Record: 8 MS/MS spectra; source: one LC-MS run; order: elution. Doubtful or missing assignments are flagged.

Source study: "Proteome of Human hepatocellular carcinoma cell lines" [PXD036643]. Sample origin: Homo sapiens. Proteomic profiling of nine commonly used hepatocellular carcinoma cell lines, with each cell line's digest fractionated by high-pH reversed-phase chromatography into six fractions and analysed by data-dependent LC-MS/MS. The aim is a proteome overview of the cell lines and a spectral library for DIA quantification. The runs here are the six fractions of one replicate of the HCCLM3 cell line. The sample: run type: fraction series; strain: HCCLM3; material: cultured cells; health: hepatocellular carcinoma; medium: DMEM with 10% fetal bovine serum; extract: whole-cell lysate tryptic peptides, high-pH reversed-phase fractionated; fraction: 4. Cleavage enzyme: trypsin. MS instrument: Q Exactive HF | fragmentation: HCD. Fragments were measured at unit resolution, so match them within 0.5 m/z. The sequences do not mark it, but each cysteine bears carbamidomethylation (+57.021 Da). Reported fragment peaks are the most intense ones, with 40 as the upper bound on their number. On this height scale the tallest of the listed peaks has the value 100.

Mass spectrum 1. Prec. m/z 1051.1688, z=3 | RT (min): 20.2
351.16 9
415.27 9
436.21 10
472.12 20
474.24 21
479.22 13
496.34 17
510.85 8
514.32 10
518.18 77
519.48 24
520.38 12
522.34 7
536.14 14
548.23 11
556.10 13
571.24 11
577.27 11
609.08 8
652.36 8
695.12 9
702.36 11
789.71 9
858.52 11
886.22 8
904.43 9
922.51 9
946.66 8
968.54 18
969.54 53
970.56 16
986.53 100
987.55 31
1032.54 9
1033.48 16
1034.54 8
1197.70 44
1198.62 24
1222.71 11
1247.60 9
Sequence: QAFHSHPGTHCPSPAVKDPNTQSVGNPQR
Posterior probability: 0.60
Neutral mass: 3150.485 Da
Peak identities:
351.16 9 unknown
415.27 9 unknown
436.21 10 unknown
472.12 20 unknown
474.24 21 unknown
479.22 13 unknown
496.34 17 y4-H2O
510.85 8 unknown
514.32 10 y4
518.18 77 unknown
519.48 24 unknown
520.38 12 unknown
522.34 7 unknown
536.14 14 unknown
548.23 11 unknown
556.10 13 unknown
571.24 11 b5 or y5
577.27 11 unknown
609.08 8 unknown
652.36 8 y6-H2O
695.12 9 unknown
702.36 11 unknown
789.71 9 unknown
858.52 11 unknown
886.22 8 unknown
904.43 9 unknown
922.51 9 unknown
946.66 8 y18^2
968.54 18 y9-H2O
969.54 53 unknown
970.56 16 unknown
986.53 100 y9
987.55 31 y9 isotope
1032.54 9 unknown
1033.48 16 unknown
1034.54 8 unknown
1197.70 44 y11
1198.62 24 y11 isotope
1222.71 11 y23^2
1247.60 9 unknown

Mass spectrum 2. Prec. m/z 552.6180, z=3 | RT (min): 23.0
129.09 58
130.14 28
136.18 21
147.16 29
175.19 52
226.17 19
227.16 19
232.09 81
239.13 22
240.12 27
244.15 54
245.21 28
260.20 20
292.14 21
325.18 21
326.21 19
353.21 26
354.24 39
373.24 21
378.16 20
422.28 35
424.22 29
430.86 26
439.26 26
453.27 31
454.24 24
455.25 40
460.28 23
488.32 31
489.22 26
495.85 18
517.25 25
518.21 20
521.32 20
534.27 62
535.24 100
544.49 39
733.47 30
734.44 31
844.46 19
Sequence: unidentified
Neutral mass: 1654.832 Da

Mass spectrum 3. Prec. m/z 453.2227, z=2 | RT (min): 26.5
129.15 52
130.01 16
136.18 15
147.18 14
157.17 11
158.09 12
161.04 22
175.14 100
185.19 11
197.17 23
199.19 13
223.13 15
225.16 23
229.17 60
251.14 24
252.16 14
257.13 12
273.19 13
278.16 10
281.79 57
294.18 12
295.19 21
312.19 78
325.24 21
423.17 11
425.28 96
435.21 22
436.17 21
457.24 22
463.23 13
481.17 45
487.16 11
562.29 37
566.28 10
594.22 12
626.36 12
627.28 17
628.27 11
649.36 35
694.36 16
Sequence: unassigned
Neutral mass: 904.431 Da

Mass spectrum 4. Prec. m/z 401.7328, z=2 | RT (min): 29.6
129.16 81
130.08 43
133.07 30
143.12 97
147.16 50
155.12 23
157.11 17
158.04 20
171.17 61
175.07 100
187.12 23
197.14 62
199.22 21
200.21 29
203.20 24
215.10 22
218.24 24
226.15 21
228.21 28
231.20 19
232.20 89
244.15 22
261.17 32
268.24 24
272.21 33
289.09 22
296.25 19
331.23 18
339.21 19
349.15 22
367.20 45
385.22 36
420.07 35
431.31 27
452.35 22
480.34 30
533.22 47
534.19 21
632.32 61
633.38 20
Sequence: AVVMLNR
Posterior probability: 0.60
Neutral mass: 801.451 Da
Peak identities:
129.16 81 unknown
130.08 43 unknown
133.07 30 unknown
143.12 97 a2
147.16 50 unknown
155.12 23 unknown
157.11 17 y1-H2O
158.04 20 y1-NH3
171.17 61 b2
175.07 100 y1
187.12 23 unknown
197.14 62 unknown
199.22 21 unknown
200.21 29 unknown
203.20 24 unknown
215.10 22 unknown
218.24 24 unknown
226.15 21 unknown
228.21 28 unknown
231.20 19 unknown
232.20 89 unknown
244.15 22 unknown
261.17 32 unknown
268.24 24 unknown
272.21 33 unknown
289.09 22 y2
296.25 19 unknown
331.23 18 unknown
339.21 19 unknown
349.15 22 unknown
367.20 45 unknown
385.22 36 unknown
420.07 35 unknown
431.31 27 unknown
452.35 22 unknown
480.34 30 unknown
533.22 47 y4
534.19 21 y4 isotope
632.32 61 y5
633.38 20 y5 isotope

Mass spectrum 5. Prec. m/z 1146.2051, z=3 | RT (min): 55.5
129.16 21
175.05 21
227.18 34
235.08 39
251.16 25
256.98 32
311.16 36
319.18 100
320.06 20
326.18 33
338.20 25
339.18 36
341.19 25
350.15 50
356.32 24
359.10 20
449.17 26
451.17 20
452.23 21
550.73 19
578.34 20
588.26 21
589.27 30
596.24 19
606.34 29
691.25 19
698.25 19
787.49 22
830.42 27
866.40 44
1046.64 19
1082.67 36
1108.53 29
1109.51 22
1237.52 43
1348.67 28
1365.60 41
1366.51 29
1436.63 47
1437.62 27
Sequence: QGAVLHPTCVFAGSPEVLHAQELEASNCDGSR
Posterior probability: 0.90
Modifications: only the fixed ones
Precursor error: -0.0 ppm
Share of listed intensity explained: 58%
Neutral mass: 3435.593 Da
Peak identities:
129.16 21 b3^2
175.05 21 y1
227.18 34 unknown
235.08 39 unknown
251.16 25 unknown
256.98 32 unknown
311.16 36 unknown
319.18 100 y3
320.06 20 unknown
326.18 33 unknown
338.20 25 b4-H2O
339.18 36 b4-NH3
341.19 25 unknown
350.15 50 unknown
356.32 24 b4
359.10 20 unknown
449.17 26 unknown
451.17 20 unknown
452.23 21 b5-NH3
550.73 19 unknown
578.34 20 a6
588.26 21 b6-H2O
589.27 30 b6-NH3
596.24 19 y16^3
606.34 29 b6
691.25 19 y6-NH3
698.25 19 unknown
787.49 22 y14^2 or b8-NH3
830.42 27 unknown
866.40 44 y8
1046.64 19 unknown
1082.67 36 unknown
1108.53 29 y10
1109.51 22 y10 isotope
1237.52 43 y11
1348.67 28 unknown
1365.60 41 y12
1366.51 29 y12 isotope
1436.63 47 y13
1437.62 27 y13 isotope

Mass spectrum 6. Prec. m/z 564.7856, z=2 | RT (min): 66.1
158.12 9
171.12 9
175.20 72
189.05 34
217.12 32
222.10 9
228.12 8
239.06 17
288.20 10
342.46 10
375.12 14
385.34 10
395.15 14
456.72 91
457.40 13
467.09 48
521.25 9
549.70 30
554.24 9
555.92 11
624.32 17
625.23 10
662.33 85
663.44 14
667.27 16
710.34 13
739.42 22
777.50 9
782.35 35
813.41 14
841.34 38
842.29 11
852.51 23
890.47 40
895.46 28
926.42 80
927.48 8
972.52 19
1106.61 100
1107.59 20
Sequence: unidentified
Neutral mass: 1127.557 Da

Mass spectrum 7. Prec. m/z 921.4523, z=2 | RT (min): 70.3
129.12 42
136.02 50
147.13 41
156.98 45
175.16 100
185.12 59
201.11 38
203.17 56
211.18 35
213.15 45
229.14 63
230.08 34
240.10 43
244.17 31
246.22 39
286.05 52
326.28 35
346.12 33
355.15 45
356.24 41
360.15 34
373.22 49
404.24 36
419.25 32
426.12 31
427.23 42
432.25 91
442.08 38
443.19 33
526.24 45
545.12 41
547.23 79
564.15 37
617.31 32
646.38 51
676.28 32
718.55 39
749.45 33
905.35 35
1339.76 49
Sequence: no peptide assigned
Neutral mass: 1840.890 Da

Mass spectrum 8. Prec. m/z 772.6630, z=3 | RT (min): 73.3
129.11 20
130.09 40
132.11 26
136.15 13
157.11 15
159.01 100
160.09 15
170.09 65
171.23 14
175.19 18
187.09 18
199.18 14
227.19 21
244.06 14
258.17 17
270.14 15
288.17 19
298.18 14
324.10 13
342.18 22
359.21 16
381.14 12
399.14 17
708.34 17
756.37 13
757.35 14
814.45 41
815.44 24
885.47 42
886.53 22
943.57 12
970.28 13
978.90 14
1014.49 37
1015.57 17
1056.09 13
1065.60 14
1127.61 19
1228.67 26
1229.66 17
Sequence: none found
Neutral mass: 2314.967 Da